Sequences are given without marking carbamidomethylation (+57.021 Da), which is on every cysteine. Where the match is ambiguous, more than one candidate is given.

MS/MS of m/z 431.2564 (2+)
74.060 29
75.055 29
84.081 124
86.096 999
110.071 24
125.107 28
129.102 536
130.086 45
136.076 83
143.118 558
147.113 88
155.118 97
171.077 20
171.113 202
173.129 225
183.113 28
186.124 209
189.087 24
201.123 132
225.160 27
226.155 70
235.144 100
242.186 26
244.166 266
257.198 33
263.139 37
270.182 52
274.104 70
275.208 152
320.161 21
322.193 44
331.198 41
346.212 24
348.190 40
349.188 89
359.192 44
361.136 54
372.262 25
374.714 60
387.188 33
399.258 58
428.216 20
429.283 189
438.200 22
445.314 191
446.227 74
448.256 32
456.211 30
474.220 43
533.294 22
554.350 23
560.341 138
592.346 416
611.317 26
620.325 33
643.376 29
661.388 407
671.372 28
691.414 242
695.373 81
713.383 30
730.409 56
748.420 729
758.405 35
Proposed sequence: LSTDGLKK (confidence 99%)
Mods: none
Elemental formula: C37H68N10O13
Monoisotopic mass: 860.4967 Da
Error: +1.8 ppm
Backbone bonds with an ion: 7 of 7
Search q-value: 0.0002
Source protein: Ribosomal protein (RPL10A, A0A125YJN7)
Protein positions: 4-11
Species: Toxoplasma gondii
Peak assignments: [(74.060, "T immonium"), (84.081, "K-NH3 immonium"), (86.096, "L/I immonium"), (129.102, "y1-H2O"), (130.086, "y1-NH3"), (147.113, "y1"), (171.077, "int. ST-H2O"), (173.129, "a2"), (183.113, "b2-H2O"), (189.087, "int. ST"), (201.123, "b2"), (242.186, "int. LK"), (257.198, "y2-H2O"), (274.104, "int. TDG"), (275.208, "y2"), (322.193, "y6-H2O++"), (331.198, "y6++"), (361.136, "int. STDG"), (374.714, "y7++"), (387.188, "int. TDGL"), (445.314, "y4"), (446.227, "a5"), (456.211, "b5-H2O"), (474.220, "b5"), (560.341, "y5"), (643.376, "y6-H2O"), (661.388, "y6"), (730.409, "y7-H2O"), (748.420, "y7")]
Likely also present: GIVYGKPK (2+), giving b2 171.113, y2 244.166, b3 270.182, y3 372.262, y4 429.283, y5 592.346, y6 691.414

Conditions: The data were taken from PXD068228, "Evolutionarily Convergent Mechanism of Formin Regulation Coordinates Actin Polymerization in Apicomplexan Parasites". The analysed material came from Toxoplasma gondii ME49. Digest: trypsin. The instrument was Orbitrap Eclipse.